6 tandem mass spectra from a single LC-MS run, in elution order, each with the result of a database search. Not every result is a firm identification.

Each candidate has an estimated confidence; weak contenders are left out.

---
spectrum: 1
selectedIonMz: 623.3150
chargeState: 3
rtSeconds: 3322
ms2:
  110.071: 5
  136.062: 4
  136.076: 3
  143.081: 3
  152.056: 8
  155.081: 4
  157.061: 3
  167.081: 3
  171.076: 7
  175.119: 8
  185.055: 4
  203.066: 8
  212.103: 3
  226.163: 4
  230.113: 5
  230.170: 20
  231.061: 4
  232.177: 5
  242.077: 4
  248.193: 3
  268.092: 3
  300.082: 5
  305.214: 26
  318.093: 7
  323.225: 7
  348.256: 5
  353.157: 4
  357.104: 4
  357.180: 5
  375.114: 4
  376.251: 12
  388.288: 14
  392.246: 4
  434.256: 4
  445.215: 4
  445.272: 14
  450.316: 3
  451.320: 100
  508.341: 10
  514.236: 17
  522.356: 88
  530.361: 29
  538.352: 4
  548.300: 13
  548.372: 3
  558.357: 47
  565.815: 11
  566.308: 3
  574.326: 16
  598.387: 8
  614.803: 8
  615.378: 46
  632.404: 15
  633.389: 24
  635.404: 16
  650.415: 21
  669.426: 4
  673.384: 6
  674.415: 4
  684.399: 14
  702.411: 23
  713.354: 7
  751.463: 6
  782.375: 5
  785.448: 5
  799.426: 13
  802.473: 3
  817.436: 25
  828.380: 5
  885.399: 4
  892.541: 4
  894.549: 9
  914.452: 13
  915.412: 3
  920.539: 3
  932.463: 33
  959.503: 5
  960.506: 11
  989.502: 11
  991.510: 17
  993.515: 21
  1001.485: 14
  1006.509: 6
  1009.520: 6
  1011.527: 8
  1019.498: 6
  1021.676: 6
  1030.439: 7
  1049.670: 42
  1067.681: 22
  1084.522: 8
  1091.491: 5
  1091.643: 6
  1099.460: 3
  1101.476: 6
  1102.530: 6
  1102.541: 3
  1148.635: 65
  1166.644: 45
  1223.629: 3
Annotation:
226.163	y_1++
300.082	int(SDD-H2O)
305.214	whole tag
318.093	int(SDD)
348.256	a_1
375.114	int(GSDD)
376.251	b_1
445.272	b_2-H3PO4
451.320	y_1
522.356	y_2
558.357	b_3-H3PO4
615.378	b_4-H3PO4
632.404	y_3-H2O
633.389	y_3-NH3
650.415	y_3
702.411	b_5-H3PO4
713.354	b_4
751.463	y_4
782.375	b_5-H2O
817.436	b_6-H3PO4
915.412	b_6
932.463	b_7-H3PO4
1019.498	b_8-H3PO4
1030.439	b_7
1099.460	b_8-H2O
Likeliest peptide: [TMTpro]-AS[Phospho]LGSDDSTQAK[TMTpro] - very strong

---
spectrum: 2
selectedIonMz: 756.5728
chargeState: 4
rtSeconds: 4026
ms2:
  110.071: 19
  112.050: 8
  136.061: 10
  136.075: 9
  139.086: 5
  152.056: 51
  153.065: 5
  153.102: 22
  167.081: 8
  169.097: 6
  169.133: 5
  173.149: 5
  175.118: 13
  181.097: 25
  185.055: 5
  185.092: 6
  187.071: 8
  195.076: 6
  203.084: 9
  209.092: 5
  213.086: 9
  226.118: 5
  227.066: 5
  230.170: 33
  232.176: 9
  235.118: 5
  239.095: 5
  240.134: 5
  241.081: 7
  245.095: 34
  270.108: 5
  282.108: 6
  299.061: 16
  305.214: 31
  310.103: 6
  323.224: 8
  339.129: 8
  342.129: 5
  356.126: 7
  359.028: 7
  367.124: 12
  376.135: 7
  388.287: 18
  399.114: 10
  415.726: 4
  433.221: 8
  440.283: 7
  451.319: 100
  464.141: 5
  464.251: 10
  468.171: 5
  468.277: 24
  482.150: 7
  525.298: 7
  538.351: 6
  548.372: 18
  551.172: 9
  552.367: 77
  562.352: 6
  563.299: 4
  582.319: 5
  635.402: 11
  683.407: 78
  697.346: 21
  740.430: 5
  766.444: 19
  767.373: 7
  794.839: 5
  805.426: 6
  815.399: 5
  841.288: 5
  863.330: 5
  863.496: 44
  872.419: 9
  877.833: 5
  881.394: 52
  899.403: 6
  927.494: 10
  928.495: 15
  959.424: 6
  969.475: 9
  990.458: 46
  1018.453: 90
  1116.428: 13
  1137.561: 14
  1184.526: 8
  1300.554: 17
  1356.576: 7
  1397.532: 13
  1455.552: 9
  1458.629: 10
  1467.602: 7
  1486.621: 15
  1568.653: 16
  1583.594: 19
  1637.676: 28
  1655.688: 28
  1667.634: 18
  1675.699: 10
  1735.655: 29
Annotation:
110.071	imm H
136.075	imm Y
305.214	whole tag
376.135	int(PM[Oxidation]M)
415.726	y_4++
440.283	a_1
451.319	y_1
464.251	y_5++
468.277	b_1
525.298	b_2
552.367	y_2
582.319	b_3
683.407	y_3
697.346	b_4
766.444	y_4-CH4SO
841.288	b_12++
863.496	y_5-CH4SO
881.394	b_6-H3PO4
927.494	y_5
1018.453	b_7-H3PO4
1116.428	b_7
1397.532	b_10-H3PO4
1583.594	b_12-H3PO4
Likeliest peptide: [TMTpro]-YGGDS[Phospho]DHPS[Phospho]DGETSVQPM[Oxidation]MTK[TMTpro] - strong

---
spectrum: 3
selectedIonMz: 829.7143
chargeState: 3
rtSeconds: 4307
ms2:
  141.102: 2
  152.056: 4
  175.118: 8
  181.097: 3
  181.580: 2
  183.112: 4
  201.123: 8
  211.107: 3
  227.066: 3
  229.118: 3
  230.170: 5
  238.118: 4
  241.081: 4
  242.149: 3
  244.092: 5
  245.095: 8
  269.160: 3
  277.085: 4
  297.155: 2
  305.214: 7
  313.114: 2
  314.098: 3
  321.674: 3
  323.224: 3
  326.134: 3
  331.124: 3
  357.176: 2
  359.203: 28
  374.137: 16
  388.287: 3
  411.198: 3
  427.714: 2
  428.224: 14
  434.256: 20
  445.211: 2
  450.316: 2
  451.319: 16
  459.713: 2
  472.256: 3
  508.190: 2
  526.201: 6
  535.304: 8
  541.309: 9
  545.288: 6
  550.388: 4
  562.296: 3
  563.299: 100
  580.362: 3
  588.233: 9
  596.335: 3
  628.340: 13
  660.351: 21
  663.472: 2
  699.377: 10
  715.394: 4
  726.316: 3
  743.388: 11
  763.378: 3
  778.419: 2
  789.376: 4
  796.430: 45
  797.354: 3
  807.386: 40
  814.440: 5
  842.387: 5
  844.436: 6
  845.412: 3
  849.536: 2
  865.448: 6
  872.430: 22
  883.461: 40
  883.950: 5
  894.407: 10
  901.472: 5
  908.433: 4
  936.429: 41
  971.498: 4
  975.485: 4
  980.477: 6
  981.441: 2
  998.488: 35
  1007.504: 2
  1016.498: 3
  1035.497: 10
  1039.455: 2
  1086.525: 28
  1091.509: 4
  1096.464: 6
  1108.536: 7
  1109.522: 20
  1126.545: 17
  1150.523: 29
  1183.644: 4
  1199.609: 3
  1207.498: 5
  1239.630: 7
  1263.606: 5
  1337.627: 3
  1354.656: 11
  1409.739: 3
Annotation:
175.118	y_1
183.112	int(SI-H2O)
201.123	int(SI)
211.107	int(EV-H2O)
229.118	int(EV)
242.149	int(IQ)
244.092	int(QD)
245.095	int(PM[Oxidation])
277.085	int(M[Oxidation]E)
305.214	whole tag
313.114	int(QDS-H2O)
331.124	int(QDS)
357.176	int(DIQ)
359.203	y_3
374.137	int(EPM[Oxidation])
428.224	y_4-H3PO4
434.256	b_1
508.190	y_4-H2O
526.201	y_4
535.304	a_2
541.309	y_5-H3PO4
545.288	b_2-H2O
563.299	b_2
588.233	int(PM[Oxidation]EVD)
628.340	y_6-H3PO4
660.351	b_3
699.377	y_7-H3PO4
726.316	y_6
743.388	b_4-CH4SO
789.376	b_4-H2O
796.430	y_8-H3PO4
797.354	y_7
807.386	b_4
872.430	b_5-CH4SO
883.461	y_9-H3PO4
894.407	y_8
908.433	a_5
936.429	b_5
971.498	b_6-CH4SO
981.441	y_9
998.488	y_10-H3PO4
1007.504	a_6
1035.497	b_6
1086.525	b_7-CH4SO
1096.464	y_10
1126.545	y_11-H3PO4
1150.523	b_7
1199.609	b_8-CH4SO
1207.498	y_11-NH3
1239.630	y_12-H3PO4
1263.606	b_8
1354.656	y_13-H3PO4
Likeliest peptide: [TMTpro]-EEPM[Oxidation]EVDIQDSPASIS[Phospho]PSR - very strong

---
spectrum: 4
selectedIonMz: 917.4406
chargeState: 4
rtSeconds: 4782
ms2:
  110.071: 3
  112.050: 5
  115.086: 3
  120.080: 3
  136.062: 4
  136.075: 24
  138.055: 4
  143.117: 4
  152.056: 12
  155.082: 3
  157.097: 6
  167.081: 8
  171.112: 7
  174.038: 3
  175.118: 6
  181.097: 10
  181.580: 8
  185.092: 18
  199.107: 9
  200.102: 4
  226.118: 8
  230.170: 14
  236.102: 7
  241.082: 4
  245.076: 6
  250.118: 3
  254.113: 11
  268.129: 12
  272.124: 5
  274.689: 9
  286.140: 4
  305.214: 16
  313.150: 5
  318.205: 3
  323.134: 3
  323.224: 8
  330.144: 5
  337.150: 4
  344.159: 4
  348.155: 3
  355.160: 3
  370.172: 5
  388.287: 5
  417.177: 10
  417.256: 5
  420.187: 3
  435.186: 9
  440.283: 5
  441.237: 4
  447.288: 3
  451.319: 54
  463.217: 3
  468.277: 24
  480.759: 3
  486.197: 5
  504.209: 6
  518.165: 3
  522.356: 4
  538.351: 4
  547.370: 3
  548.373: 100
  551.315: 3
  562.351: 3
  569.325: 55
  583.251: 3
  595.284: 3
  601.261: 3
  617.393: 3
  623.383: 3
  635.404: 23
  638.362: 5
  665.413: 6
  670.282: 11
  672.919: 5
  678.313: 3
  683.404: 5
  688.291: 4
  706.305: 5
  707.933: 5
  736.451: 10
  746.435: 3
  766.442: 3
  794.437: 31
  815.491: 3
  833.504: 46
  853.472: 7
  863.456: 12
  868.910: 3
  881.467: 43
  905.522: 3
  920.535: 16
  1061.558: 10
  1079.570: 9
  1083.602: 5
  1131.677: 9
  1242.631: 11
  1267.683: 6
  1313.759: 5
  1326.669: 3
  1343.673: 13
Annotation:
136.075	imm Y
157.097	int(SP-CO)
167.081	int(SP-H2O)
171.112	int(TP-CO)
181.097	int(TP-H2O)
185.092	int(SP)
199.107	int(TP)
226.118	int(PQ)
254.113	int(SPS-H2O)
268.129	int(SPT-H2O)
272.124	int(SPS)
274.689	y_2++
286.140	int(SPT)
305.214	whole tag
313.150	int(PQS)
318.205	y_3++
330.144	int(PSY-H2O)
348.155	int(PSY)
417.256	y_5++
435.186	int(PSYS)
440.283	a_1
451.319	y_1
463.217	int(PTYT)
468.277	b_1
548.373	y_2
551.315	b_2-H2O
569.325	b_2
617.393	y_3-H2O
635.404	y_3
736.451	y_4
766.442	a_4
794.437	b_4
815.491	y_5-H2O
833.504	y_5
853.472	a_5
863.456	b_5-H2O
881.467	b_5
920.535	y_6
1061.558	b_7-H2O
1079.570	b_7
1083.602	y_7
1242.631	b_8
1267.683	y_9
1343.673	b_9
Likeliest peptide: [TMTpro]-YTPQSPTYTPSS[Phospho]PSYSPSSPSYSPTSPK[TMTpro] - very weak; else [TMTpro]-YTPQSPTYTPSSPSYS[Phospho]PSSPSYSPTSPK[TMTpro] - very weak; else [TMTpro]-YTPQSPTYTPSSPSYSPSS[Phospho]PSYSPTSPK[TMTpro] - very weak; else [TMTpro]-YTPQSPTYTPS[Phospho]SPSYSPSSPSYSPTSPK[TMTpro] - very weak
Too few site-determining ions to place the modification firmly.

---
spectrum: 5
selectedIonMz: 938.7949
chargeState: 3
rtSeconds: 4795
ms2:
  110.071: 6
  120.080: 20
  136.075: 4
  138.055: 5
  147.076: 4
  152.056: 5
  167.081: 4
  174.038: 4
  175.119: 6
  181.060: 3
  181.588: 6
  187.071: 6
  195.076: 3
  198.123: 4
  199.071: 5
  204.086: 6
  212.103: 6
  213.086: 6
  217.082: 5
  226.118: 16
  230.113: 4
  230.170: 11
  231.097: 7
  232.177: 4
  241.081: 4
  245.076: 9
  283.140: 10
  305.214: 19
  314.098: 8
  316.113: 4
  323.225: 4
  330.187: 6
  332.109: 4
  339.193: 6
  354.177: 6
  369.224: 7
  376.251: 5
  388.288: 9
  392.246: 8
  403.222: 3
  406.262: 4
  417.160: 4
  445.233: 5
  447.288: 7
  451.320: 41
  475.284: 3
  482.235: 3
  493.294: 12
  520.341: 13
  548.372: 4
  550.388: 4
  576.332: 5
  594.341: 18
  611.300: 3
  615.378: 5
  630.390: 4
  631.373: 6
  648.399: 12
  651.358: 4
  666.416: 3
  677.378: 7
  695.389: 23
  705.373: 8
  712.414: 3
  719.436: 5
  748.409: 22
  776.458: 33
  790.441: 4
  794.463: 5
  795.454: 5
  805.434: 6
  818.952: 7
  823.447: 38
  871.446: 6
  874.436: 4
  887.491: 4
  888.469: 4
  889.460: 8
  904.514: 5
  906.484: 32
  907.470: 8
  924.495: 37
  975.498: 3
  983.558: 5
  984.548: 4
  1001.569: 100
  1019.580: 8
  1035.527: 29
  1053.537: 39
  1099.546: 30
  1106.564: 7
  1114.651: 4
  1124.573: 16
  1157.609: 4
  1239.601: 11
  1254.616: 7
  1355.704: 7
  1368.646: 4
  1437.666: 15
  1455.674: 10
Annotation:
120.080	imm F
187.071	int(AD)
198.123	int(PQ-CO)
199.071	int(ES-H2O)
212.103	int(TQ-H2O)
213.086	int(TE-H2O)
217.082	int(ES)
226.118	int(PQ)
230.113	int(TQ)
231.097	int(TE)
245.076	int(DE)
283.140	int(PQG)
305.214	whole tag
314.098	int(DES-H2O)
316.113	int(EAD)
332.109	int(DES)
354.177	int(PQGA)
392.246	b_1
417.160	int(TEAD)
451.320	y_1
475.284	b_2-H2O
482.235	int(PQGAQ)
493.294	b_2
520.341	y_2-H3PO4
576.332	b_3-H2O
594.341	b_3
648.399	y_3-H3PO4
677.378	b_4-H2O
695.389	b_4
719.436	y_4-H3PO4
776.458	y_5-H3PO4
795.454	a_5
805.434	b_5-H2O
823.447	b_5
874.436	y_5
904.514	y_6-H3PO4
906.484	b_6-H2O
907.470	b_6-NH3
924.495	b_6
1001.569	y_7-H3PO4
1035.527	b_7-H2O
1053.537	b_7
1099.546	y_7
1106.564	b_8-H2O
1114.651	y_8-H3PO4
1124.573	b_8
1239.601	b_9
1368.646	b_10
1437.666	b_11-H2O
1455.674	b_11
Likeliest peptide: [TMTpro]-STTTQTEADESFLPQGAQS[Phospho]K[TMTpro] - very strong

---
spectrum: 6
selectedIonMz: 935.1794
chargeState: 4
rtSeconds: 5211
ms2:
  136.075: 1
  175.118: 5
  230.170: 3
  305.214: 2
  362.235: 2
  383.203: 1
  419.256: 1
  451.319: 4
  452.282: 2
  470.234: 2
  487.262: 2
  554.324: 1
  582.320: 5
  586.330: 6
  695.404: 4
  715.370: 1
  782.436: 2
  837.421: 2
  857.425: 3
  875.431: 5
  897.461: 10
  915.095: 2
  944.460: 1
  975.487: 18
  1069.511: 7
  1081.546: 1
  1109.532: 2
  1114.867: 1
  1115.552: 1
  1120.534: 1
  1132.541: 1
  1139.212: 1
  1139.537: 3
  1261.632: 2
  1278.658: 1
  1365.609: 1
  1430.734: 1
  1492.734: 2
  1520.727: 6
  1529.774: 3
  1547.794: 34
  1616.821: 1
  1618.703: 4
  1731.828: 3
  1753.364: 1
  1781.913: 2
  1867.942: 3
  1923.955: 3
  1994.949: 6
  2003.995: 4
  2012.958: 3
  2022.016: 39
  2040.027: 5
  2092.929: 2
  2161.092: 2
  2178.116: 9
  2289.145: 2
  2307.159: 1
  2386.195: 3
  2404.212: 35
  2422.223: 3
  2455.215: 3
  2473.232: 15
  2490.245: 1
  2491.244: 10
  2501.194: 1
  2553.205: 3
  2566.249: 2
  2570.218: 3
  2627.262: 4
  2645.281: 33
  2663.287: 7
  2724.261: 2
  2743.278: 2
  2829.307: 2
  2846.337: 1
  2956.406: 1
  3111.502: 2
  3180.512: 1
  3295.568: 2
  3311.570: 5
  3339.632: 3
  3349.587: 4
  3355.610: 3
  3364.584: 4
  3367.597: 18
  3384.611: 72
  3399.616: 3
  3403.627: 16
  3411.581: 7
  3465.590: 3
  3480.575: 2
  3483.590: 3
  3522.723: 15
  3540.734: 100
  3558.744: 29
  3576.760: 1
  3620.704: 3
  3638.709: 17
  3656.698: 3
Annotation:
136.075	imm Y
175.118	y_1
305.214	whole tag
362.235	b_1
383.203	int(PER)
419.256	b_2
470.234	y_5-NH3
487.262	y_5
554.324	a_3
582.320	b_3
586.330	y_6
695.404	b_4
715.370	y_7
782.436	b_5
897.461	b_6
975.487	y_9
1069.511	b_8
1261.632	y_11-NH3
1278.658	y_11
1520.727	b_12-H3PO4
1529.774	y_14-H2O
1547.794	y_14
1616.821	y_15-H3PO4
1618.703	b_12
1731.828	b_15-H3PO4
1867.942	y_18-H3PO4
2022.016	y_20-H3PO4
2092.929	b_18-H3PO4
2178.116	y_21-H3PO4
2307.159	y_22-H3PO4
2404.212	y_23-H3PO4
2743.278	y_26-H3PO4
3465.590	b_31-H3PO4
Likeliest peptide: [TMTpro]-GGYLSDGDS[Phospho]PERPGGPPS[Phospho]PTAFRPYEVGPSAR - very strong

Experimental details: The material is from Mus musculus. The sample: material: chondrocytes; extract: phosphopeptide enriched (Fe-NTA); fraction: 02. Cleaved with trypsin. Mass spectrometer: Orbitrap Fusion Lumos.